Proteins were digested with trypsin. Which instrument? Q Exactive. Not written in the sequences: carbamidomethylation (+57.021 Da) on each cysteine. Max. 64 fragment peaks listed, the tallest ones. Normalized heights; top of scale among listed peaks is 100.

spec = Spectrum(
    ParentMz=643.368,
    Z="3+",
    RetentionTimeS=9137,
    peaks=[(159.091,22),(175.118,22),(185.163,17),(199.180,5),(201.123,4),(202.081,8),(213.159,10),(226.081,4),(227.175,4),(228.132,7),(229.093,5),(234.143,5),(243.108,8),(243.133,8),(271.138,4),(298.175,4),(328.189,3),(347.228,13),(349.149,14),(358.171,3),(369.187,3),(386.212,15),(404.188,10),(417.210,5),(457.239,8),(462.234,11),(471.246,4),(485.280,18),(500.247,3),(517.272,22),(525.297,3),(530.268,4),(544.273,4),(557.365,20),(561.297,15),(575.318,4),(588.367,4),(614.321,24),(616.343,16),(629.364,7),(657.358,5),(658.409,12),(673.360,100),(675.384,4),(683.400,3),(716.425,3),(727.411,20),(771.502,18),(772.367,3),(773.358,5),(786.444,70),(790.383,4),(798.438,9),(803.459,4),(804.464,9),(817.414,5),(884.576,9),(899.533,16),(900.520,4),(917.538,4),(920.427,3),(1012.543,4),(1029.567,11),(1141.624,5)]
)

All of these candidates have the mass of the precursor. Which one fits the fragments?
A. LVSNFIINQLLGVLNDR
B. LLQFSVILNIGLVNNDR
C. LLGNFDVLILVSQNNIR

LVSNFIINQLLGVLNDR, candidate A. In terms of matched b and y ions, the counts are 11 for A, 3 for B and 2 for C.

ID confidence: very strong, 99%
Fragment matches: y6 = 673.360, y7 = 786.444, y4 = 517.272, y1 = 175.118, a2 = 185.163, y8 = 899.533, y5 = 616.343, b5 = 561.297, internal-SNF = 349.149, b9 = 1029.567, internal-SNFI = 462.234, y3 = 404.188, b2 = 213.159, internal-NQ = 243.108, internal-SN = 202.081, internal-IN = 228.132, y10 = 1141.624, internal-II-CO = 199.180, b6-NH3 = 657.358, internal-II = 227.175, b5-NH3 = 544.273, b9-NH3 = 1012.543, y4-NH3 = 500.247
Likely also present: QLSFAENFALSGAAAVISK, charge 3, m/z 642.01; its peaks: y2 = 234.143, y3 = 347.228, y6 = 588.367, y8 = 716.425, y9 = 803.459